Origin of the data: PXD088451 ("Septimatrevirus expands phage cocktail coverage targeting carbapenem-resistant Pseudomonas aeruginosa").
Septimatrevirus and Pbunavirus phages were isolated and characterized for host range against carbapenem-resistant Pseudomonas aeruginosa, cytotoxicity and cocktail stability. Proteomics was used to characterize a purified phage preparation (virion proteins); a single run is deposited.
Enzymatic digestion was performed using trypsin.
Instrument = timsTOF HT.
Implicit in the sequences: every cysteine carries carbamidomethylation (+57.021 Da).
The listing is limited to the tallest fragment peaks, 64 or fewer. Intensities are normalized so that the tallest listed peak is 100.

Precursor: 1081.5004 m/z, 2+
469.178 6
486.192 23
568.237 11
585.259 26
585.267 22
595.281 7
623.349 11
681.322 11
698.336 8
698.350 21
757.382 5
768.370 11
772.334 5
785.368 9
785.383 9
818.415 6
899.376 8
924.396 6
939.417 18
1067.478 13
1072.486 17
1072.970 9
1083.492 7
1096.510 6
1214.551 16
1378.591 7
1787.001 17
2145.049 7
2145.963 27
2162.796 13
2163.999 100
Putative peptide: DNANAVLSYFGAQSEEYQR
How sure: 0.90
Other candidates: none found
PTMs: none | Monoisotopic mass: 2160.9712 Da | Intensity explained: 40% | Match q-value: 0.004 | Neutral mass: 2160.986 Da | Specificity: one end was not made by the enzyme | Order not fixed by the main ion series: D1-A5, G11-A12, Q13-E15, E16-R19
Fragment annotation: 595.281 (y4), 939.417 (y7), 1067.478 (y9), 1214.551 (y10), 486.192 (b5), 585.259 (b6), 698.350 (b7), 785.383 (b8), 568.237 (b6-17), 681.322 (b7-17), 757.382 (a8), 1072.486 (precursor-18^2), 1072.970 (precursor-17^2)